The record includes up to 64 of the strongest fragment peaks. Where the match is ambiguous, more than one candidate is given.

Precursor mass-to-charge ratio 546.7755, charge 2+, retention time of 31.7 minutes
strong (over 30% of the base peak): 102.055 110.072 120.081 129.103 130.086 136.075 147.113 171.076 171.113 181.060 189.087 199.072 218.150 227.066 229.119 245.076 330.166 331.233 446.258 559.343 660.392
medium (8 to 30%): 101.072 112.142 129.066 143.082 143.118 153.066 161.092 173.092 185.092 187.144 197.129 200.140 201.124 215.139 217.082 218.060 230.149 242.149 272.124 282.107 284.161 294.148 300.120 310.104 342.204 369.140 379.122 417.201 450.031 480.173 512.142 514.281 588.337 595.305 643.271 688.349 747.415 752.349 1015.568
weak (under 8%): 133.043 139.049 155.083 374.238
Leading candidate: EDTSTLDLAK
Confidence: firm
Modified residues: none
Chemical formula: C45H77N11O20
Calculated mass: 1091.5346 Da
Precursor error: +1.7 ppm
Intensity explained: 46%
Bonds covered: 7 of 9
Observed mass: 1091.536 Da
Order taken from the database: E1-D2, T3-S4
Peaks accounted for: a1 102.055 | y1-H2O 129.103 | y1-NH3 130.086 | y1 147.113 | y2-H2O 200.140 | y2-NH3 201.124 | a2 217.082 | y2 218.150 | b2-H2O 227.066 | b2 245.076 | int(TLD) 330.166 | y3 331.233 | int(LDL) 342.204 | y4 446.258 | y5 559.343 | y6 660.392

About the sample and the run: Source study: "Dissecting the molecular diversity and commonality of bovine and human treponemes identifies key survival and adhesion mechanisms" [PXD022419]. Conditions of this sample: organism: Treponema pedis; material: cell pellet. The protein sample was treated with trypsin for digestion. The experiment used Q Exactive as its mass spectrometer.